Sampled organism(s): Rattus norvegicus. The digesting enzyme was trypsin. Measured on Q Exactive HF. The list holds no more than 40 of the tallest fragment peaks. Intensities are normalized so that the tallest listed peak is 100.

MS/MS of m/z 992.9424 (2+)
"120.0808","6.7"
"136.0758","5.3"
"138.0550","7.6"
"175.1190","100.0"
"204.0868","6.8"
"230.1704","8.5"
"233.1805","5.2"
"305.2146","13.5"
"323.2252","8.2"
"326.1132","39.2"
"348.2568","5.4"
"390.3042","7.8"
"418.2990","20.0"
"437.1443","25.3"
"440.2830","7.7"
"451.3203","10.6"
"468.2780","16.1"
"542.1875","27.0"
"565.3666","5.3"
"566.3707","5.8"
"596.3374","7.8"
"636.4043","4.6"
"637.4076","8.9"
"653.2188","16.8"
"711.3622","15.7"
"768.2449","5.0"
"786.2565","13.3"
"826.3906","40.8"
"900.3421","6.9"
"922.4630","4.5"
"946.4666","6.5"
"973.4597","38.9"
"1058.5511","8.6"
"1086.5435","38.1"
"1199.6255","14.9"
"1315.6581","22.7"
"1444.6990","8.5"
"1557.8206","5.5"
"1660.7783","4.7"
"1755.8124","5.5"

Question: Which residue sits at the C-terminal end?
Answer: Arginine, R.

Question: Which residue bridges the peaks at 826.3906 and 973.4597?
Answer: Peak-to-peak difference 147.0691; matches phenylalanine (F), residue mass 147.0684.

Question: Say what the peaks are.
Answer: 175.1190 [y1], 326.1132 [y2], 542.1875 [y4], 786.2565 [y6], 468.2780 [b1], 596.3374 [b2], 711.3622 [b3], 826.3906 [b4], 973.4597 [b5], 1086.5435 [b6], 1199.6255 [b7], 437.1443 [y3-H2O], 653.2188 [y5-H2O], 768.2449 [y6-H2O], 440.2830 [a1], 1058.5511 [a6], 120.0808 [imm. F], 136.0758 [imm. Y], 305.2146 [whole tag]

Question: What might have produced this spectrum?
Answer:
1. (+304.21)-YQDDFLLDESEC(+47.98)R | 0.90

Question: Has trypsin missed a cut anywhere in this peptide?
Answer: None.

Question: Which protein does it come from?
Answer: Serine/threonine-protein kinase DCLK1 (Dclk1, A0A8I5ZWQ8), residues 265 to 277.

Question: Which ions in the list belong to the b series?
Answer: b1, b2, b3, b4, b5, b6 and b7.

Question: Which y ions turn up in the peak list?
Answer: y1, y2, y4 and y6.